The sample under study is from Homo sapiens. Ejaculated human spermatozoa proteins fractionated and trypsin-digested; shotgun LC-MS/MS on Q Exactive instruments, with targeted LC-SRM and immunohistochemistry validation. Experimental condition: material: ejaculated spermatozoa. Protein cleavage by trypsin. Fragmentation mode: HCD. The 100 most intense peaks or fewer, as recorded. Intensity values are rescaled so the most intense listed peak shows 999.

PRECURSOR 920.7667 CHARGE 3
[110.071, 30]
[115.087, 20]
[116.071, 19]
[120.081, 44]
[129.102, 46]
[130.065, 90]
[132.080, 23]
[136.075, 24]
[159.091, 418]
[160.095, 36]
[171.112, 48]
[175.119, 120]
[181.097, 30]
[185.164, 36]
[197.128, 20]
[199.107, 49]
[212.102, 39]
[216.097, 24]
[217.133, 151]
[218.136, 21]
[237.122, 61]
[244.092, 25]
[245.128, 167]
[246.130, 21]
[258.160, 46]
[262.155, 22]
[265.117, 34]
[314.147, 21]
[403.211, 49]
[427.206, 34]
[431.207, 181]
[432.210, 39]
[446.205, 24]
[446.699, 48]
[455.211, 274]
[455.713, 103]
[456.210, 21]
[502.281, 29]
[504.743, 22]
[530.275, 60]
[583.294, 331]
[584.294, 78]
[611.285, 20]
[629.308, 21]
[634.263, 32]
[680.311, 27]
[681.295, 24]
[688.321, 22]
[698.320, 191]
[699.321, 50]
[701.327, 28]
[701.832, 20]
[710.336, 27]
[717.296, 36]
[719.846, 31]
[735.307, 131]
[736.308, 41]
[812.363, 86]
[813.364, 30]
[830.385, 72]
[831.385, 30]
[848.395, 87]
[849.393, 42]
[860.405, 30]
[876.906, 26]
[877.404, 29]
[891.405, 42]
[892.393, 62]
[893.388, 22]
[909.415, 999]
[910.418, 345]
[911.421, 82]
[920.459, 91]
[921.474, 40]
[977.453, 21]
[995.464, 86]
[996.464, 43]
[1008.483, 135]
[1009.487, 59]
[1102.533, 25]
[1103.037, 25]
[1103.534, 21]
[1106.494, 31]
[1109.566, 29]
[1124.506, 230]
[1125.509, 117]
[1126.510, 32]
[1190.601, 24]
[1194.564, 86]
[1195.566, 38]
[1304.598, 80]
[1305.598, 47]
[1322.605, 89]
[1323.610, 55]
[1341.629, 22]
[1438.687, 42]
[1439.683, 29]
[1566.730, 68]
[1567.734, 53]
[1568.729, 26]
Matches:
1. TYMTHTIFEPTPFWVPNN[Deamidated]GVHDR [99%]
Bonds covered: 17 of 22
Residues the ladder does not order: T1-Y2, M3-H5, G19-V20, H21-D22
Peak labels: Imm-H at 110.071; Imm-F at 120.081; Imm-Y at 136.075; Imm-W at 159.091; Imm-W 13C at 160.095; int PT-CO at 171.112; y1 at 175.119; int PT-H2O at 181.097; int VP at 197.128; int PT at 199.107; int PN at 212.102; int PF-CO at 217.133; int PF-CO 13C at 218.136; a2 at 237.122; int PF at 245.128; int PF 13C at 246.130; b2 at 265.117; y3 at 427.206; int PFW at 431.207; int PFW 13C at 432.210; y8-H2O++ at 446.205; y8-NH3++ at 446.699; y8++ at 455.211; y8++ 13C at 455.713; y9++ at 504.743; int PFWV at 530.275; y5 at 583.294; y5 13C at 584.294; b10++ at 611.285; int PTPFW at 629.308; b5 at 634.263; y6-H2O at 680.311; y6-NH3 at 681.295; y6 at 698.320; y6 13C at 699.321; b12-H2O++ at 701.327; b12-H2O++ 13C at 701.832; b12++ at 710.336; b6-H2O at 717.296; y12++ at 719.846; b6 at 735.307; b6 13C at 736.308; y7 at 812.363; y7 13C at 813.364; b7-H2O at 830.385; b7-H2O 13C at 831.385; b7 at 848.395; b7 13C at 849.393; b14++ at 876.906; b14++ 13C at 877.404; y8-H2O at 891.405; y8-NH3 at 892.393; y8-NH3 13C at 893.388; y8 at 909.415; y8 13C at 910.418; y8 13C2 at 911.421; b8-H2O at 977.453; b8 at 995.464; b8 13C at 996.464; y9 at 1008.483; y9 13C at 1009.487; b9-H2O at 1106.494; b9 at 1124.506; b9 13C at 1125.509; b9 13C2 at 1126.510; y10 at 1194.564; y10 13C at 1195.566; b11-H2O at 1304.598; b11-H2O 13C at 1305.598; b11 at 1322.605; b11 13C at 1323.610; y11 at 1341.629; y12 at 1438.687; y12 13C at 1439.683; b13 at 1566.730; b13 13C at 1567.734; b13 13C2 at 1568.729